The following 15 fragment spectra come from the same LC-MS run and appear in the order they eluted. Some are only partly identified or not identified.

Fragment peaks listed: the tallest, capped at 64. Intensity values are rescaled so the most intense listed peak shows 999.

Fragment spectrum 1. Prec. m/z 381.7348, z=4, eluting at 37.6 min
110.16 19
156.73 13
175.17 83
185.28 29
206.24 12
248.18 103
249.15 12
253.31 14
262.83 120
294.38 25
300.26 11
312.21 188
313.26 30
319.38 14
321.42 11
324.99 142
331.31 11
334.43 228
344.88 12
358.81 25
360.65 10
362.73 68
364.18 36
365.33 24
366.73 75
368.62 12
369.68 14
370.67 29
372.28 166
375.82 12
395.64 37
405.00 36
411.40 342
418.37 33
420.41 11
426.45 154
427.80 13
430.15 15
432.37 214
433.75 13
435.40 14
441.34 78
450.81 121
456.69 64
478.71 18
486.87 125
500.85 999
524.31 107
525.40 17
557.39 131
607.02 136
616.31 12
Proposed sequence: not identified

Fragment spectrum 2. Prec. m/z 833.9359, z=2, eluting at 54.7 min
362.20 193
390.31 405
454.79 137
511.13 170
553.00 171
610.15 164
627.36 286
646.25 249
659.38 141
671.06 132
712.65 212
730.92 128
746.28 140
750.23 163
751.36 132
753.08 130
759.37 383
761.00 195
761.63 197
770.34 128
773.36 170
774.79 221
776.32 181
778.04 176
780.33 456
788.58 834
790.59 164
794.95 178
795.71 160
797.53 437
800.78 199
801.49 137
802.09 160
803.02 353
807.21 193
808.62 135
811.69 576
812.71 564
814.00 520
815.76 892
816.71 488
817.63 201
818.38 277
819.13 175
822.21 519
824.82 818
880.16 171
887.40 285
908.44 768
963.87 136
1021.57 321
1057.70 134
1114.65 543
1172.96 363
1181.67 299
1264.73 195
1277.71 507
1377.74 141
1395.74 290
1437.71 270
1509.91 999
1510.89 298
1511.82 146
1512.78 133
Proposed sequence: (tmt)-C(cam)YGK(ac)QLC(cam)TIPR
Chance of being right: 0.99
Other possibilities: none found
Molecular formula: C69[13C]4H120N19[15N]O20S2; Precursor error: +2.3 ppm
Annotation:
824.82 → prec-H2O(2+)
908.44 → b5
1114.65 → y9
1277.71 → y10
780.33 → b4
390.31 → b1
759.37 → y6
1021.57 → b6
1181.67 → b7
1395.74 → b9
887.40 → y7
646.25 → y5
1264.73 → b8-H2O
362.20 → a1
610.15 → b3
1377.74 → b9-H2O
454.79 → b5(2+)
1057.70 → y8

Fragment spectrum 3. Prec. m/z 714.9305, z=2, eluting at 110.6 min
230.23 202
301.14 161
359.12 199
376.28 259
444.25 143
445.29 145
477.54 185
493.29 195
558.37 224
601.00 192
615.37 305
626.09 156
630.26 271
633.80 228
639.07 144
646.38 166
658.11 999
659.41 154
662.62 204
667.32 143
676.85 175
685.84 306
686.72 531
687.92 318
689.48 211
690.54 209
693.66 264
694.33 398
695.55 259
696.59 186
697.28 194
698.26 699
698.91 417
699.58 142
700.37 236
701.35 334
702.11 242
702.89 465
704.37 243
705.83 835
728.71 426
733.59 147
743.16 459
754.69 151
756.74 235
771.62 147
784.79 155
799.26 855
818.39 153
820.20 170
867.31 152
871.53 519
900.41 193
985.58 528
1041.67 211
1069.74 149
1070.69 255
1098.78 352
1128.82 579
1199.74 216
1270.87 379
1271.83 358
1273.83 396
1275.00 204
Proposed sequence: (tmt)-ASGLGLAWIVGR
Chance of being right: 0.99
Other possibilities: none found
Molecular formula: C63[13C]4H110N17[15N]O16; Precursor error: +0.9 ppm; Organism: Homo sapiens
Annotation:
799.26 → b7
705.83 → prec-H2O(2+)
1128.82 → y11
985.58 → b8
871.53 → y8
728.71 → b6
1098.78 → b9
701.35 → y6
615.37 → b5
630.26 → y5
558.37 → b4
1041.67 → y10
301.14 → b1
445.29 → b3
444.25 → y4

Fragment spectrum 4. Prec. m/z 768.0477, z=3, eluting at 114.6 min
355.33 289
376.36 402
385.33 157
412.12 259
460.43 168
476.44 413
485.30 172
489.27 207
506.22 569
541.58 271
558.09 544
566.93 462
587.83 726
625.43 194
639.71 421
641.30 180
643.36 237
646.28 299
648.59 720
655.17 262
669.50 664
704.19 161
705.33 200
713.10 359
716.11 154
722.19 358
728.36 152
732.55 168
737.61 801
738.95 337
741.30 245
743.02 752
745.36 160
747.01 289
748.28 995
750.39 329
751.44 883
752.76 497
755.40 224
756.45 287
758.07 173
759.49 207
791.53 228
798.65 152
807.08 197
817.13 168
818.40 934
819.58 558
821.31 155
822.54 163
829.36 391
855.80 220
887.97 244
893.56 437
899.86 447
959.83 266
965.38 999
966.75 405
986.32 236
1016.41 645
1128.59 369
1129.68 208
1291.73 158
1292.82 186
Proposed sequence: (tmt)-IC(cam)HQ(deam)IEYYFGDFNLPR
Chance of being right: 0.35
Other possibilities: another sequence or form - 0.65
Annotation:
965.38 → y8
818.40 → y7
743.02 → b9(2+)
587.83 → b7(2+)
669.50 → b8(2+)
1016.41 → b14(2+)
506.22 → b6(2+)
819.58 → y7 iso1
829.36 → b11(2+)
1128.59 → y9
646.28 → y5 or y10(2+)
959.83 → b13(2+)
1129.68 → y9 iso1
485.30 → b2-H2O
1291.73 → y10
385.33 → y3

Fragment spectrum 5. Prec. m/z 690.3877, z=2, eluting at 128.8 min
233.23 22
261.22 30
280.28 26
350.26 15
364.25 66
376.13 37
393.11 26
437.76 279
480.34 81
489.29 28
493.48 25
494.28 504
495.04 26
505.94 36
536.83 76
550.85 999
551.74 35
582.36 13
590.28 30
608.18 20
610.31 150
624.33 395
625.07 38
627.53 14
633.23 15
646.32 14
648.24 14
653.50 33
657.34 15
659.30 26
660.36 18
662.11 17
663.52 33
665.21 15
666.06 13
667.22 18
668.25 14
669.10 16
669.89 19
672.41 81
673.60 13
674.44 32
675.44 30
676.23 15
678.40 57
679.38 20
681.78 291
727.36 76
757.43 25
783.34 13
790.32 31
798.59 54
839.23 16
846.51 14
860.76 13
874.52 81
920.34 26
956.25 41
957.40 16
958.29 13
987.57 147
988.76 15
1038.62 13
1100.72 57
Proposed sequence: (tmt)-VNFHFILFN
Chance of being right: 0.99
Other possibilities: none found
Molecular formula: C66[13C]4H99N14[15N]O14; Precursor error: +0.6 ppm; Organism: Homo sapiens
Annotation:
550.85 → b7(2+)
494.28 → b6(2+)
624.33 → b8(2+)
437.76 → b5(2+)
987.57 → b6
874.52 → b5
727.36 → b4
1100.72 → b7
376.13 → y3-NH3
653.50 → y5
790.32 → y6
590.28 → b3
489.29 → y4-NH3
280.28 → y2
393.11 → y3
988.76 → b6 iso1

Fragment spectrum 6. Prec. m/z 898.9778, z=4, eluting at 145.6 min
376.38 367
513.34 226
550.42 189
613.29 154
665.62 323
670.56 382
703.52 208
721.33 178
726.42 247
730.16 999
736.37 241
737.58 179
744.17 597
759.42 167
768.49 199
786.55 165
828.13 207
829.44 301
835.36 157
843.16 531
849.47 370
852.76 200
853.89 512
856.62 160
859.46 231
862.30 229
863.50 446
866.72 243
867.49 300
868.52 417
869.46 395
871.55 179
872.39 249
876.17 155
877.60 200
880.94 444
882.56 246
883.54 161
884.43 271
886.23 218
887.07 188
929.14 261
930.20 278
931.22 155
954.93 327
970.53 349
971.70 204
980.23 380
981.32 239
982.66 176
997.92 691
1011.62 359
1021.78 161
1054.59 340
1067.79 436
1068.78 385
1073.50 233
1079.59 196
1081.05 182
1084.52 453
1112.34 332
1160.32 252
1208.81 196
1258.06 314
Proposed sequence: (tmt)-IPNVDVLVGYADIHGDLLPINNDDNYHK(tmt) with an M+1 precursor
Chance of being right: 0.80
Other possibilities: another sequence or form - 0.20
Annotation:
997.92 → y15(2+)
843.16 → y12(2+)
1067.79 → b18(2+)
868.52 → b14(2+)
849.47 → b6-H2O
376.38 → y1
954.93 → b16(2+)
665.62 → y15(3+)
867.49 → b6
929.14 → y14(2+)
859.46 → b14-H2O(2+)
513.34 → y2
768.49 → b5
1079.59 → b8
871.55 → y21(3+)
786.55 → y11(2+)

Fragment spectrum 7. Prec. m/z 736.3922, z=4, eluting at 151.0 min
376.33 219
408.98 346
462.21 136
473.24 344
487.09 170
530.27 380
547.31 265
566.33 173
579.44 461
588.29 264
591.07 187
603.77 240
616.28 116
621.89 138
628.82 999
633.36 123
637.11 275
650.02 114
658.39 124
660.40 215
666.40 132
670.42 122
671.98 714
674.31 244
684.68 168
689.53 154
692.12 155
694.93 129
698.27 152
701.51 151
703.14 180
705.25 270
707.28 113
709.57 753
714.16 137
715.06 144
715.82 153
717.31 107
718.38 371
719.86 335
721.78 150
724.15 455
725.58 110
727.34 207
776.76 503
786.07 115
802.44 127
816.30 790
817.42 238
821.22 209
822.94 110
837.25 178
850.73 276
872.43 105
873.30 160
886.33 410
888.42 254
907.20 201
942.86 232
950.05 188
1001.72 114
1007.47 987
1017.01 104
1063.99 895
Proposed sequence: (tmt)-IREYFGEFGEIEAIELPMDPK(tmt) with an M+1 precursor
Chance of being right: 0.99
Other possibilities: none found
Molecular formula: C130[13C]8H211N27[15N]2O39S; Organism: Homo sapiens
Annotation:
1007.47 → b15(2+)
1063.99 → b16(2+)
816.30 → y5
886.33 → b13(2+)
473.24 → y2
588.29 → y3
817.42 → y5 iso1
376.33 → y1
786.07 → b11(2+)

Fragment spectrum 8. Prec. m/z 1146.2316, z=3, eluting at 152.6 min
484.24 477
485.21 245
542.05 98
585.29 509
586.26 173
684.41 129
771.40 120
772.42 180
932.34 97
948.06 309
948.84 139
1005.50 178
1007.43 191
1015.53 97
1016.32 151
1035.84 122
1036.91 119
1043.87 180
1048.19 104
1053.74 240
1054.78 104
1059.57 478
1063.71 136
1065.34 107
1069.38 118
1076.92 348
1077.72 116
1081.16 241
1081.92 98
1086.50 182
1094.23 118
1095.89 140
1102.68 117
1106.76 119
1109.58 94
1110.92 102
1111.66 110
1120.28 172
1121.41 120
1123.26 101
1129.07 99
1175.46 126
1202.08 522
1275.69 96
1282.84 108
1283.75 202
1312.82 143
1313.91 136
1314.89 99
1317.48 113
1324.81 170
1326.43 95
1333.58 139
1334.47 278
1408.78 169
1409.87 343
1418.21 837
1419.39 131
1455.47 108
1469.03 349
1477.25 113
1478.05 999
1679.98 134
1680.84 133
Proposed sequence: (tmt)-NQAFIEMN(deam)TEEAANTMVNYYTSVTPVLR
Chance of being right: 0.45
Other possibilities: (tmt)-NQAFIEMNTEEAAN(deam)TMVNYYTSVTPVLR - 0.20; (tmt)-NQAFIEMNTEEAANTMVNYYTSVTPVLR with an M+1 precursor - 0.05; another sequence or form - 0.30
Annotation, assuming the first:
585.29 → y5
484.24 → y4
948.06 → b15(2+)
586.26 → y5 iso1
1120.28 → b18(2+)
1408.78 → b10
1312.82 → y11
1333.58 → b21(2+)
1313.91 → y11 iso1
684.41 → y6
771.40 → y7
1317.48 → y23(2+)
1477.25 → b24(2+)
1110.92 → b18-H2O(2+)
932.34 → b6

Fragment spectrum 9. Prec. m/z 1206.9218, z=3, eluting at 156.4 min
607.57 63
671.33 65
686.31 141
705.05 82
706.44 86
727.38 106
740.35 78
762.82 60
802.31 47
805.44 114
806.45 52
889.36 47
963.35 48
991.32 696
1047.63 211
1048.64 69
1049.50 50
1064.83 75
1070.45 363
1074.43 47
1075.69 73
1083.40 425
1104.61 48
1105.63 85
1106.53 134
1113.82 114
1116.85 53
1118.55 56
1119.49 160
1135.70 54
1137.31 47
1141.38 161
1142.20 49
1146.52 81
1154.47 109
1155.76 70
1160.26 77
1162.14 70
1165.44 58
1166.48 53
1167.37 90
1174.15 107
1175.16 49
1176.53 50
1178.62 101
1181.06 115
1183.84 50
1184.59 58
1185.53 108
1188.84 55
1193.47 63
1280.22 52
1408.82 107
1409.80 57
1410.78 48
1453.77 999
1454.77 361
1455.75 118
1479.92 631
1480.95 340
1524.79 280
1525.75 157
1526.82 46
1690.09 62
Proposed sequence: (tmt)-YTIVVSATASDAAPLQYLAPYSGC(cam)SMGEYFR with an M+1 precursor
Chance of being right: 0.90
Other possibilities: none found
Molecular formula: C160[13C]4H246N37[15N]O50S2; Organism: Homo sapiens
Annotation:
1453.77 → y12
991.32 → b17(2+)
1479.92 → b13
1083.40 → b19(2+)
1070.45 → y18(2+)
1454.77 → y12 iso1
1480.95 → b13 iso1
1524.79 → y13
1047.63 → b18(2+)
1141.38 → y20(2+)
1525.75 → y13 iso1
1106.53 → y9
805.44 → b5
1408.82 → b12 or b25(2+)
727.38 → y12(2+)
706.44 → b4
1105.63 → y19(2+)
705.05 → b12(2+)
1064.83 → b8
671.33 → y5
1193.47 → y10
607.57 → b3
1690.09 → b15
1135.70 → b9
806.45 → b5 iso1
1176.53 → y10-NH3
889.36 → y7
802.31 → y6

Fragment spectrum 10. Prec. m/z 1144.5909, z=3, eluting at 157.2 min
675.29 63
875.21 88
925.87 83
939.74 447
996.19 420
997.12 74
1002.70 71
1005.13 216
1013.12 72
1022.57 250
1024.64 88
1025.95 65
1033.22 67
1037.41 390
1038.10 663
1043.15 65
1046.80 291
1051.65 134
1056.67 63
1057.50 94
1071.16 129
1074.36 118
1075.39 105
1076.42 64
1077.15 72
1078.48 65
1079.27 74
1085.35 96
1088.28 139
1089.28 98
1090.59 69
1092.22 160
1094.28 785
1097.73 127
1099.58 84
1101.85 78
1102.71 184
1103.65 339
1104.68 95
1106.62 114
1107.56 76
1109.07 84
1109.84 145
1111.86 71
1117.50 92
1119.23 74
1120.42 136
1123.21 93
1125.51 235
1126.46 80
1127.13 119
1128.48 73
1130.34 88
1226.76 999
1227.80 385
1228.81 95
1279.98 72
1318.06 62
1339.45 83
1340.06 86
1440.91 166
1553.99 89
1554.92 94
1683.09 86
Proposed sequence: (tmt)-GYWASLDASTQTTHELTIPNNLIGC(cam)IIGR with an M+1 precursor
Chance of being right: 0.15
Other possibilities: (tmt)-GYWASLDASTQ(deam)TTHELTIPNNLIGC(cam)IIGR - 0.15; another sequence or form - 0.70
Annotation, assuming the first:
1226.76 → y11
1094.28 → b18-H2O(2+)
939.74 → b15(2+)
996.19 → b16(2+)
1227.80 → y11 iso1
1046.80 → b17(2+)
1022.57 → b7
1440.91 → y13
1554.92 → y14 iso1
1553.99 → y14
875.21 → b14(2+)
1683.09 → y15
1340.06 → y12
1002.70 → y18-H2O(2+)
675.29 → y6

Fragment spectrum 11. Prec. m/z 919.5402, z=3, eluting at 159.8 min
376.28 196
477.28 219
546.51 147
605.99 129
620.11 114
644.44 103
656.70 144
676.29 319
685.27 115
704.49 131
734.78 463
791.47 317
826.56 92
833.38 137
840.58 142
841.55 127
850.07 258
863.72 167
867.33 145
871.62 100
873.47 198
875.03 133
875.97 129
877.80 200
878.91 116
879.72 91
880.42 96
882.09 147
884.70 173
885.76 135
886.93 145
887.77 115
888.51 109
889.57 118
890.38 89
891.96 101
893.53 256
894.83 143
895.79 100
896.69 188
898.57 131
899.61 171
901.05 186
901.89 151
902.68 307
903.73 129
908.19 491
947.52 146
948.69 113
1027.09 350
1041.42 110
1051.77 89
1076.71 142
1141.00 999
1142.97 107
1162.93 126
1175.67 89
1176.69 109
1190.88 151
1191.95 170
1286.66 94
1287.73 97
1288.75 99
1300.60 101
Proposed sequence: (tmt)-VIMPLGSK(ac)LTGVIVENENITK(tmt) with an M+1 precursor
Chance of being right: 0.99
Other possibilities: none found
Molecular formula: C118[13C]8H217N27[15N]2O36S; Organism: Homo sapiens
Annotation:
734.78 → b12(2+)
676.29 → b11-H2O(2+) or b11-NH3(2+)
791.47 → b13(2+)
477.28 → y2
376.28 → y1
1190.88 → b20(2+)
947.52 → y6
656.70 → b10(2+)
1076.71 → y7
840.58 → b6 or b14(2+)
833.38 → y5
704.49 → y4
605.99 → b9(2+)
948.69 → y6 iso1
1288.75 → y9
1175.67 → y8

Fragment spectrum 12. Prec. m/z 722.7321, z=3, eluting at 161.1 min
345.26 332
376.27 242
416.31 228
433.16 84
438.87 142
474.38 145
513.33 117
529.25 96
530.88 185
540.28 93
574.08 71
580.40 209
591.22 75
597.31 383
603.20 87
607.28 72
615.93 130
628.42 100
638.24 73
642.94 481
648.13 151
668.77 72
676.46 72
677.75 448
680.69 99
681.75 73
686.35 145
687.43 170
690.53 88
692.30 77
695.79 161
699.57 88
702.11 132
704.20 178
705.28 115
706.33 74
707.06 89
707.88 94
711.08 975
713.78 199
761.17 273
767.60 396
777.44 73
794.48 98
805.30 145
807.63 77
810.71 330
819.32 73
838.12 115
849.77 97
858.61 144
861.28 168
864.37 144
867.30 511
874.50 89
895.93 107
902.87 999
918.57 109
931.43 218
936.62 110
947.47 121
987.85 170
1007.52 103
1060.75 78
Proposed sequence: (tmt)-TPFMLGALVAMYEHK(tmt)
Chance of being right: 0.90
Other possibilities: none found
Molecular formula: C95[13C]8H162N20[15N]2O24S2; Precursor error: -1.8 ppm; Organism: Homo sapiens
Annotation:
376.27 → y1
580.40 → b9(2+) or y13(3+)
530.88 → b8(2+)
474.38 → b7(2+)
805.30 → y4
615.93 → b10(2+)
947.47 → b7
513.33 → y2
936.62 → y5
918.57 → y14(2+) or y5-H2O
895.93 → b14(2+)
1007.52 → y6
1060.75 → b8
819.32 → b5

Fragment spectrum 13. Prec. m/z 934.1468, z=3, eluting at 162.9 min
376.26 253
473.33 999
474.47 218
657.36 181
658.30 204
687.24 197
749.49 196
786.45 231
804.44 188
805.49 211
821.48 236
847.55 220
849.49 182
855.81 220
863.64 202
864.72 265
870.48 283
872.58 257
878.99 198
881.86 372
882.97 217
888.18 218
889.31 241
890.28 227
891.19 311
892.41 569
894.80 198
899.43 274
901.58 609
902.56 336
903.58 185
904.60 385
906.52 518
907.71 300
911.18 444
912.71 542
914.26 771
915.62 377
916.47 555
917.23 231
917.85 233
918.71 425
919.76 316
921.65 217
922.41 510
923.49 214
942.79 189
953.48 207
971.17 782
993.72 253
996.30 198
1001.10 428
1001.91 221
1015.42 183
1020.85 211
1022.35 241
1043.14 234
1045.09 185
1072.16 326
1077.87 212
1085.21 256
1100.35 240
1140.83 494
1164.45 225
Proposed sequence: (tmt)-EGQLYAMELQGFWMDIGQPK(tmt) with an M+1 precursor
Chance of being right: 0.40
Other possibilities: another sequence or form - 0.60
Annotation:
473.33 → y2
892.41 → b13(2+)
1072.16 → y16(2+)
376.26 → y1
1022.35 → b7
1100.35 → b17(2+)
1164.45 → b18(2+)
474.47 → y2 iso1
658.30 → y4
657.36 → b4

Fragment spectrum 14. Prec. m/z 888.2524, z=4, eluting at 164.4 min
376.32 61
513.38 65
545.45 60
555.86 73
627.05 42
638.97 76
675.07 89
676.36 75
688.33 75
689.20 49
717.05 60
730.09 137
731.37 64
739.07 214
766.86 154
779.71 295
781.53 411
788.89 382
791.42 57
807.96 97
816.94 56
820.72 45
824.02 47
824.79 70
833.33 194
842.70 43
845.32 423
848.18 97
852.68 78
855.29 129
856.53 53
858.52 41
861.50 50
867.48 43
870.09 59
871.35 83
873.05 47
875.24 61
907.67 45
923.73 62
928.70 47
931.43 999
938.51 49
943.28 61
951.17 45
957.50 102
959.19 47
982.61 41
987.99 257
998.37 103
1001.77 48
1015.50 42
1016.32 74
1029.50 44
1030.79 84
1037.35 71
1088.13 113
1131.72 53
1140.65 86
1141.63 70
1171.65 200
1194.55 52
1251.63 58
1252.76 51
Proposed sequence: (tmt)-YARPEWMIVTVLPVPPLSVRPAVVMQGSAR with an M+1 precursor
Chance of being right: 0.80
Other possibilities: another sequence or form - 0.20
Annotation:
931.43 → y18(2+)
845.32 → b12(2+)
788.89 → b11(2+)
987.99 → y19(2+)
739.07 → b10(2+)
1171.65 → y11
833.33 → y16(2+)
998.37 → y10-NH3
1037.35 → y20(2+)
731.37 → y7-NH3

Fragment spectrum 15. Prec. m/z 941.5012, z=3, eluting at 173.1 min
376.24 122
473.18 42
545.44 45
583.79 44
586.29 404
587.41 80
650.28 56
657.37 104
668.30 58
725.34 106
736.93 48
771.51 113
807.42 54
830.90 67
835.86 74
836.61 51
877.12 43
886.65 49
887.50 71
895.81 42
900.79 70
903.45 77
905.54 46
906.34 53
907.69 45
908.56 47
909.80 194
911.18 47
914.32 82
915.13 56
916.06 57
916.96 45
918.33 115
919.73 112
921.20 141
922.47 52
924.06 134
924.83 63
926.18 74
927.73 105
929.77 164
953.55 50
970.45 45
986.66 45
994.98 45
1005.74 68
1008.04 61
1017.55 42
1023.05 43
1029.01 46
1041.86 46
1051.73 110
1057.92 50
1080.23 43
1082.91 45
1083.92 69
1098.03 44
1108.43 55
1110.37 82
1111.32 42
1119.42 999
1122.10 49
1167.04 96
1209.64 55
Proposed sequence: (tmt)-PFAFGNSSATGSLFGFSFNAPLK(tmt)
Chance of being right: 0.90
Other possibilities: none found
Molecular formula: C128[13C]8H198N28[15N]2O35; Precursor error: -1.0 ppm
Annotation:
1119.42 → b20(2+)
586.29 → y3
909.80 → b16(2+)
376.24 → y1
918.33 → y6
771.51 → y5
725.34 → b13-H2O(2+) or b13-NH3(2+)
657.37 → y4
587.41 → y3 iso1
1108.43 → b9
545.44 → b3

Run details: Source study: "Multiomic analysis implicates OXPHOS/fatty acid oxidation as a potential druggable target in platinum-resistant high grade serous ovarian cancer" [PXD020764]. Organism: Homo sapiens. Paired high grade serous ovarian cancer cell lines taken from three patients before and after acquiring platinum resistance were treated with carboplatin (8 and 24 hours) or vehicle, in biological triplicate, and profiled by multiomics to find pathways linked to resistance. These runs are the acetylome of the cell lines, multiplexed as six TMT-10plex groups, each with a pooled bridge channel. Cell lysates digested, acetyl-lysine peptides enriched with an antibody, TMT-10plex labelled with a pooled bridge channel, analysed by LC-MS/MS on an Orbitrap Fusion. Sample details: material: cells; health: high grade serous ovarian cancer; extract: acetyl-lysine peptide enrichment (acetylome); multiplexed conditions: cell line pairs (platinum-sensitive and resistant), carboplatin 8 h, 24 h or vehicle, plus bridge channel. The proteins underwent trypsin digestion. Setup: Orbitrap Fusion, CID. MS2 resolution: low (0.5 m/z tolerance).